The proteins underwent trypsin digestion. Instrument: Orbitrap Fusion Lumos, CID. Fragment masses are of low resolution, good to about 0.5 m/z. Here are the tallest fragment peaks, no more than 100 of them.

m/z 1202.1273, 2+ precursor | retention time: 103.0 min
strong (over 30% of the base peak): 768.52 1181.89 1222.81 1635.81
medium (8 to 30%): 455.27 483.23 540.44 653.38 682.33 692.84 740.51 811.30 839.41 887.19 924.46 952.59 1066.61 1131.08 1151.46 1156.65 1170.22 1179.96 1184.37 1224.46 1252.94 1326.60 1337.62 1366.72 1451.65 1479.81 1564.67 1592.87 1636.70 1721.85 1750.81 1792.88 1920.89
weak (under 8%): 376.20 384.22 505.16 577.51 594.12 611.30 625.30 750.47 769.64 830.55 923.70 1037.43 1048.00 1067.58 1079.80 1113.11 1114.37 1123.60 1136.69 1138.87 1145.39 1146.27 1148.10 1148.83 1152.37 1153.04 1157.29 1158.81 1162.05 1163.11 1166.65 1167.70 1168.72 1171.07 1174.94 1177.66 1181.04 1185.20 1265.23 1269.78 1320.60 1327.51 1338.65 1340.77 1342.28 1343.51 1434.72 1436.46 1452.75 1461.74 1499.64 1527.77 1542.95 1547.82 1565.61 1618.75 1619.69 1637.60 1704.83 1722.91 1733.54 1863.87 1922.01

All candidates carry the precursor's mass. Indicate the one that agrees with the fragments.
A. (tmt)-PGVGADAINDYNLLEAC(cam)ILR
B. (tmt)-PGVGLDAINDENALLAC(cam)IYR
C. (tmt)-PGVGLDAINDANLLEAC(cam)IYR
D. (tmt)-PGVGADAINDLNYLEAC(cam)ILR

Option C: (tmt)-PGVGLDAINDANLLEAC(cam)IYR.

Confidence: 0.99
Assignments: 384.22 b2+, 455.27 a3+, 483.23 b3+, 540.44 b4+, 611.30 y4+, 625.30 a5+, 653.38 b5+, 682.33 y5+, 740.51 a6+, 750.47 b6-H2O+, 768.52 b6+, 769.64 b6+ isotope, 811.30 y6+, 839.41 b7+, 924.46 y7+, 952.59 b8+, 1037.43 y8+, 1066.61 b9+, 1067.58 b9+ isotope, 1151.46 y9+, 1152.37 y9+ isotope, 1181.89 b10+, 1222.81 y10+, 1320.60 y11-NH3+, 1337.62 y11+, 1338.65 y11+ isotope, 1366.72 b12+, 1434.72 y12-NH3+, 1451.65 y12+, 1452.75 y12+ isotope, 1461.74 b13-H2O+, 1479.81 b13+, 1547.82 y13-NH3+, 1564.67 y13+, 1565.61 y13+ isotope, 1592.87 b14+, 1618.75 y14-NH3+, 1619.69 y14-NH3+ isotope, 1635.81 y14+, 1636.70 y14+ isotope, 1704.83 b15-NH3+, 1721.85 b15+, 1722.91 b15+ isotope, 1750.81 y15+, 1792.88 b16+, 1863.87 y16+, 1920.89 y17+, 1922.01 y17+ isotope